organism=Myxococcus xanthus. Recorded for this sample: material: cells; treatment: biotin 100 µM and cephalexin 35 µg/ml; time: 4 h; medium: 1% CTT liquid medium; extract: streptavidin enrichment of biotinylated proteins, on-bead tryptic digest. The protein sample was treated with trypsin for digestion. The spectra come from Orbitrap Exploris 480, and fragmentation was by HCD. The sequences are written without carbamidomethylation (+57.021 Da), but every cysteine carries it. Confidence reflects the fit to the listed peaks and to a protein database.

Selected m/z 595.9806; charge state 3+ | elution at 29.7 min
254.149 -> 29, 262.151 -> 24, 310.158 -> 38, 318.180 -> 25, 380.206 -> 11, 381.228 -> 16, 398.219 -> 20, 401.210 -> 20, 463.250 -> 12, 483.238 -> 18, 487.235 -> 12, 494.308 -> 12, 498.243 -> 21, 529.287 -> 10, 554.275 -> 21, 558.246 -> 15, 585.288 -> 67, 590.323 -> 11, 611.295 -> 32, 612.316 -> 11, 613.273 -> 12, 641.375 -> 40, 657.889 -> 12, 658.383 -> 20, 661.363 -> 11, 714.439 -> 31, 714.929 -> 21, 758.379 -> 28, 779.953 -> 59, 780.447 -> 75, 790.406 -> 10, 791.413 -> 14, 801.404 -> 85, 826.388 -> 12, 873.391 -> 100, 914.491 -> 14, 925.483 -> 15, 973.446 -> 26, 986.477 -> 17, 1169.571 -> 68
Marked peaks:
mz,ion
498.243,y4
613.273,y5 +D
826.388,y7 +NV
973.446,y8 +F
487.235,y8++
1169.571,y10 +PV
585.288,y10++
254.149,b3-H2O
318.180,int(AVF)
Putative peptide: VTAVFVPVFNVDGHER
Probability correct: 0.90
Lower-ranked matches: none close
Monoisotopic mass: 1784.9210 Da
Backbone bonds with an ion: 5 of 15
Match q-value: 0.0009